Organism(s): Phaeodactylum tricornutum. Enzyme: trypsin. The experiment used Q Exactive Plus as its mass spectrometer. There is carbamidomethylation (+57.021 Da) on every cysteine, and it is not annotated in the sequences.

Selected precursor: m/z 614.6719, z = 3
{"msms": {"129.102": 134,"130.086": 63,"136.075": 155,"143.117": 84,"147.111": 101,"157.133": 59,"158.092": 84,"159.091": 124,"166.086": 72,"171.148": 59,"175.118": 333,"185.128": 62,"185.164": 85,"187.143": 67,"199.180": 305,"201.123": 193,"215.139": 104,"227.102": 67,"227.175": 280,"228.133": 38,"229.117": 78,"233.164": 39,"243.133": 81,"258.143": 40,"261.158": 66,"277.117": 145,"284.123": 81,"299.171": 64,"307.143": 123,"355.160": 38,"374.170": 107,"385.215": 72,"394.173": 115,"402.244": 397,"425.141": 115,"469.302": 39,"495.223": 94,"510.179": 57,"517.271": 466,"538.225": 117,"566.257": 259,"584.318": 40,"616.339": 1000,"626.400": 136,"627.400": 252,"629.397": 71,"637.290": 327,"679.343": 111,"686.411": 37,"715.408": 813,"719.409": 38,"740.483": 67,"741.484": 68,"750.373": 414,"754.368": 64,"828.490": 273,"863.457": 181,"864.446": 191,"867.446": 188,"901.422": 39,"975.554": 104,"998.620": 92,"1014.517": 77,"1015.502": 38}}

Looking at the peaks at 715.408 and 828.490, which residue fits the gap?
The step is 113.082; leucine or isoleucine (L/I) has residue mass 113.084 and matches it.

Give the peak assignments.
175.118 -> y1 +R; 402.244 -> y3 +NI; 517.271 -> y4 +D; 616.339 -> y5 +V; 715.408 -> y6 +V; 828.490 -> y7 +L; 975.554 -> y8 +F; 227.175 -> b2 +IL; 469.302 -> b4 +IE; 867.446 -> b8; 1014.517 -> b9 +F; 158.092 -> y1-NH3; 385.215 -> y3-NH3; 199.180 -> a2; 215.139 -> int. IE-CO; 227.102 -> int. PE; 228.133 -> int. NI; 233.164 -> int. FL-CO; 243.133 -> int. IE; 261.158 -> int. FL; 277.117 -> int. EF; 284.123 -> int. GPE; 374.170 -> int. PEF

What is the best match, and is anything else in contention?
{"ILIEDGPEFLVVDNIR": 0.99}

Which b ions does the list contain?
b2, b4, b8 and b9.

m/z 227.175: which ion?
You are looking at b2 at m/z 227.175, which corresponds to the first 2 residues (IL), charge 1+.

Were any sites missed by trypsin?
None were missed.

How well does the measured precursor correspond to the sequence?
Error +0.2 ppm vs. calculated m/z 614.6718.